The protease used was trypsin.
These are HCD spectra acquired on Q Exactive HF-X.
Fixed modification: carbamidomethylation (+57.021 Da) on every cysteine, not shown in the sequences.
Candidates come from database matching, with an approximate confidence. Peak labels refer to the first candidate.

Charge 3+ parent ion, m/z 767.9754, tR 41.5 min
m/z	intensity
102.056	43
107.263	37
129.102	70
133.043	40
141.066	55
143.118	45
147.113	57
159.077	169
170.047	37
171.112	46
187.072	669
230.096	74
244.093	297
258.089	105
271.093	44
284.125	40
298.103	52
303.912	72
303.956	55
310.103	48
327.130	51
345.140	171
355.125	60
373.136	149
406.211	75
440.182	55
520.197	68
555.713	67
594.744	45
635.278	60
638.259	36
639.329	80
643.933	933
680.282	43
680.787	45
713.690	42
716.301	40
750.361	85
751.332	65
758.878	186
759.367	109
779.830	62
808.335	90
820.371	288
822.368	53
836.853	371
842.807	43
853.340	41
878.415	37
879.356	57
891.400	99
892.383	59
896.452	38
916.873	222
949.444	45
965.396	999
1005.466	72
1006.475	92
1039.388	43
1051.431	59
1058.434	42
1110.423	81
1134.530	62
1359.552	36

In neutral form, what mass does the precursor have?
Neutral mass: 2300.904 Da; formula: (m/z − 1.00728) × 3.

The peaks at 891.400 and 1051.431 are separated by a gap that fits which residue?
The residue matching the gap of 160.031 is cysteine (C) with carbamidomethylation, residue mass 160.031.

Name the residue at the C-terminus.
Lysine (K)

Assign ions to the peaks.
y20^2 (965.40) | b2 (187.07) | y18^2 (836.85) | b3 (244.09) | y7 (820.37) | y19^2 (916.87) | a4 (345.14) | a2 (159.08) | b4 (373.14) | int PC (258.09) | y8 (891.40) | y17^2 (808.34) | y3 (406.21) | int PC-CO (230.10) | y1-H2O (129.10) | y15^2 (751.33) | y16^2 (779.83) | b4-H2O (355.13) | y9 (1051.43) | y1 (147.11) | y10^2 (594.74) | y13^2+i (680.79) | E immonium (102.06) | y13^2 (680.28) | b13-H2O (1039.39) | y22^2 (1058.43) | int GEP (284.13) | C(cam) immonium (133.04) | y13 (1359.55)

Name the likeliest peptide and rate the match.
1) GEGEPCGGGAAGGGHCAPGMECVK (high, 99%)

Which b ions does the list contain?
b2, b3 and b4.

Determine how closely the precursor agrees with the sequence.
By calculation the m/z is 767.9750, which means an error of +0.5 ppm.

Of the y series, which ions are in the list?
y1, y3, y7, y8, y9, y10, y13, y15, y16, y17, y18, y19, y20 and y22.

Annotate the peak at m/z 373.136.
m/z 373.136 is b4: the first 4 residues (GEGE), charge 1+.